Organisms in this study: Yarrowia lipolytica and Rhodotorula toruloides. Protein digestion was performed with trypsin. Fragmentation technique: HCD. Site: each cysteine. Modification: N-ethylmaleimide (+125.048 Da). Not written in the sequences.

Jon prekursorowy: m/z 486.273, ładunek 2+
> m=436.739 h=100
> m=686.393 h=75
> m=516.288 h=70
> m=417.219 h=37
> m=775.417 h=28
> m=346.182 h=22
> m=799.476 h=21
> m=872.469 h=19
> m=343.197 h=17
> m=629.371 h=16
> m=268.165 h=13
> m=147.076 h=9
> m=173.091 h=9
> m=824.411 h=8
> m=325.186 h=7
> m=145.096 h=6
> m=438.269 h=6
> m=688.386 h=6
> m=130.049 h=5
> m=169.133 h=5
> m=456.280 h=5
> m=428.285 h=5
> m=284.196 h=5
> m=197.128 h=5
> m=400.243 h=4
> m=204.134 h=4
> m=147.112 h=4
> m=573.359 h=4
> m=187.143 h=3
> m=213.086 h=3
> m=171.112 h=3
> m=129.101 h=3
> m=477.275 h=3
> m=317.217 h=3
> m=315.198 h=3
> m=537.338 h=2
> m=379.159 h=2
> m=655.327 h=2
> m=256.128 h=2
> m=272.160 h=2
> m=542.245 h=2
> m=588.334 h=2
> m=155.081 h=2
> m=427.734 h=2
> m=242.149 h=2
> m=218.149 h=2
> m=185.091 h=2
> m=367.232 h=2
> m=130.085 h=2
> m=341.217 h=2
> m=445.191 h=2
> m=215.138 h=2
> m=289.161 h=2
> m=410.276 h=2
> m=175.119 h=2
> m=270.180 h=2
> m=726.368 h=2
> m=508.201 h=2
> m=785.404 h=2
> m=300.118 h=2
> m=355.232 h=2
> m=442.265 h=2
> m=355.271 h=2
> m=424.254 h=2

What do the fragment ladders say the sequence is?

Precursor m/z = 486.273, charge = 2+, neutral mass = 970.531 Da.

Reading from the C-terminal end, the y series starts at water plus a proton (19.018):
y1 147.112: +128.094 = K
y2 218.149: +71.037 = A
y 573.359: +355.210 = an unassigned stretch
y 688.386: +115.027 = D
y 775.417: +87.031 = S
y 872.469: +97.052 = P
Whole peptide (MH+) minus the last y ion: 99.07 = V

Sequence with mass gaps: VPSD[355.210 Da]AK.

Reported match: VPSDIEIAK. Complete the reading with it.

355.210 = IEI (calculated 355.211)
Peptide mass: 970.534 Da (calculated).

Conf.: near certain, 99%
Peak assignments: y1 = 147.112; y2 = 218.149; y5 = 573.359; y6 = 688.386; y7 = 775.417; y8 = 872.469; y8^2 = 436.739; b2 = 197.128; y1-H2O = 129.101; y1-NH3 = 130.085; y4-H2O = 442.265; y8-H2O^2 = 427.734; a2 = 169.133; internal-PSD = 300.118; internal-SDIE = 445.191; internal-PSDIE = 542.245; internal-PSDIEI = 655.327
Apparently also in the isolation window: ATIGIVAGGGR, 2+, precursor 486.28. Ions: b2 = 173.091; y1 = 175.119; y3 = 289.161; b4 = 343.197; y4 = 346.182; y5 = 417.219; b5 = 456.280; y6 = 516.288; y7 = 629.371; y8 = 686.393; y9 = 799.476